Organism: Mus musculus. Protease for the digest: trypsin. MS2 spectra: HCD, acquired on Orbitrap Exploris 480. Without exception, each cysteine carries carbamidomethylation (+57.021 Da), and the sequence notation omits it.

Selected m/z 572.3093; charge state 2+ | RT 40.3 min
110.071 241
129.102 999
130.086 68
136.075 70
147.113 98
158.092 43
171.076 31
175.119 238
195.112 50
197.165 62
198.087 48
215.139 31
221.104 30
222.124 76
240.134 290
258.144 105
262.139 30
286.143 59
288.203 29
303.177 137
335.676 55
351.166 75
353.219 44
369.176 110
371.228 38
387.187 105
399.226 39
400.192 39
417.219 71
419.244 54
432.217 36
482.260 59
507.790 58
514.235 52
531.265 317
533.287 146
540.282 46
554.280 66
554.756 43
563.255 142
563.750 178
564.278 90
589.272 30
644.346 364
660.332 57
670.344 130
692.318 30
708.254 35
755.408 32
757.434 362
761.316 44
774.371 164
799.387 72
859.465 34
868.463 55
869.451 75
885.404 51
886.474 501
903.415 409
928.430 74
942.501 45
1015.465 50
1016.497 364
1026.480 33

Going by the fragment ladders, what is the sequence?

The neutral mass of the precursor (m/z 572.3093, 2+) is 1142.604 Da.

Starting from water plus a proton (19.018), the y series reads from the C-terminus:
y1 175.119: +156.101 = R
y2 303.177: +128.058 = Q
y3 417.219: +114.042 = N
y4 531.265: +114.046 = N
y5 644.346: +113.081 = L/I
y6 757.434: +113.088 = L/I
y7 886.474: +129.040 = E
Whole peptide (MH+) minus the last y ion: 257.14 = a gap that fits E + K, or R + T (order open)

b-ion series, N-terminus onward, starting at 1.007 (a proton):
b2 258.144: +257.137 = a gap that fits E + K, or R + T (order open)
b3 387.187: +129.043 = E

From these steps alone: <gap 257.137>ELLNNQR. Read L as L or I.

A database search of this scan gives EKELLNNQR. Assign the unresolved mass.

Gap 257.137 -> EK (257.138)
Calculated mass 1142.604 Da; observed 1142.604 Da.

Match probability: 99%
Matched peaks: 886.474 y7, 644.346 y5, 757.434 y6, 531.265 y4, 240.134 b2-H2O, 175.119 y1, 303.177 y2, 369.176 b3-H2O, 258.144 b2, 387.187 b3, 869.451 y7-NH3, 417.219 y3, 482.260 b4-H2O, 507.790 y8^2, 868.463 y7-H2O, 514.235 y4-NH3, 353.219 int. KEL-H2O, 158.092 y1-NH3, 400.192 y3-NH3, 371.228 int. KEL
Looks chimeric with: QSEEHNMLR (2+, m/z 572.26): 288.203 y2, 419.244 y3, 533.287 y4, 670.344 y5, 799.387 y6, 928.430 y7, 1015.465 y8